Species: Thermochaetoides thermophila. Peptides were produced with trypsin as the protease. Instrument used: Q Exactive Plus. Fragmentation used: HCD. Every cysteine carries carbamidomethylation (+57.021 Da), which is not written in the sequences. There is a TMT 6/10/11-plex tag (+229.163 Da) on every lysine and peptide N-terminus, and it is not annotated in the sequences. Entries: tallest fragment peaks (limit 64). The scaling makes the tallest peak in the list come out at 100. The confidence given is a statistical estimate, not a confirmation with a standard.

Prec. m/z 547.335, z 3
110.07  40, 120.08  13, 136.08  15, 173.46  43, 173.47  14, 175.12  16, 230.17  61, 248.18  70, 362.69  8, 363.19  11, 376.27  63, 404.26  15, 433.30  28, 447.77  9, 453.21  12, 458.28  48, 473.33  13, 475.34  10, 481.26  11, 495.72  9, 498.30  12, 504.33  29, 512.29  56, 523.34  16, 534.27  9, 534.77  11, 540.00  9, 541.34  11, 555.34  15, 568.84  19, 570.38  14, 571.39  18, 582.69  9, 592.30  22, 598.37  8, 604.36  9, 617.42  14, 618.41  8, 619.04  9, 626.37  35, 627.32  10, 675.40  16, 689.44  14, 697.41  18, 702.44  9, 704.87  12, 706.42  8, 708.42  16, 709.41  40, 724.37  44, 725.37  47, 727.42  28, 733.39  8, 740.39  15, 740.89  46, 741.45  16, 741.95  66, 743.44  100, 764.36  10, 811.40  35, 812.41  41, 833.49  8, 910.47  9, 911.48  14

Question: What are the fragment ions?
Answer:
ion	m/z
immonium Y	136.08
whole tag	230.17
y(1)	376.27
b(3)²⁺	404.26
y(2)	433.30
b(4)²⁺	447.77
y(3)	504.33
b(5)²⁺	512.29
precursor-H2O³⁺	541.34
b(6)²⁺	568.84
b(7)²⁺	604.36
y(4)	617.42
y(6)	833.49

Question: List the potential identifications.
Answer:
* KGYSELAGK - 99%

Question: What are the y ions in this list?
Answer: y1, y2, y3, y4 and y6.

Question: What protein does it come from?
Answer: dihydroxy-acid dehydratase (CTHT_0072480, G0SFX4, Chaetomium thermophilum), residues 292 to 300.

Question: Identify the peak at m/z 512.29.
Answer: Peak m/z 512.29 -> b(5)²⁺: the first 5 residues (KGYSE), charge 2+.

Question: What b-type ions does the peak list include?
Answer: b3, b4, b5, b6 and b7.